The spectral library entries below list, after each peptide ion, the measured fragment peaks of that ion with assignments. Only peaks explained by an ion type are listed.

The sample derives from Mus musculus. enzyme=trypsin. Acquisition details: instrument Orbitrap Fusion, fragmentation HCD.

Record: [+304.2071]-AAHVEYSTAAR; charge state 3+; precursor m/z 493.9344
110.07 [733] "imm(H)"
136.08 [53] "imm(Y)"
158.09 [53] "y1-NH3"
175.12 [160] "y1"
201.12 [37] "VE-CO internal"
209.10 [31] "AH internal"
209.14 [35] "HV-CO internal"
229.12 [39] "VE internal"
229.13 [57] "y2-NH3"
237.13 [30] "HV internal"
246.16 [27] "y2"
292.68 [607] "b3++"
300.17 [40] "y3-NH3"
317.19 [41] "y3"
342.21 [87] "b4++"
348.26 [39] "a1"
376.25 [270] "b1"
406.73 [136] "b5++"
418.24 [47] "y4"
419.30 [69] "a2"
447.29 [1000] "b2"
488.26 [28] "b6++"
505.27 [190] "y5"
517.26 [44] "y9++"
556.35 [92] "a3"
584.35 [250] "b3"
650.33 [30] "y6-H2O"
668.34 [402] "y6"
779.37 [103] "y7-H2O"
797.38 [567] "y7"
896.45 [276] "y8"
1033.51 [48] "y9"
1104.55 [40] "y10"
ID confidence: secure, 99%

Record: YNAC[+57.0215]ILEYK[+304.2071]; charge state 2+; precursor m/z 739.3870
136.08 [599] "imm(Y)"
186.09 [107] "NA internal"
232.08 [216] "AC[+57.0215] internal"
246.13 [169] "C[+57.0215]I-CO internal"
261.09 [100] "b2-NH3"
274.12 [141] "C[+57.0215]I internal"
278.11 [802] "b2"
305.22 [267] "whole tag"
345.16 [131] "AC[+57.0215]I internal"
349.15 [578] "b3"
451.32 [1000] "y1"
509.18 [104] "b4"
614.39 [826] "y2"
725.42 [97] "y3-H2O"
743.43 [574] "y3"
856.51 [833] "y4"
969.60 [171] "y5"
1129.62 [90] "y6"
1200.66 [89] "y7"
ID confidence: secure, 99%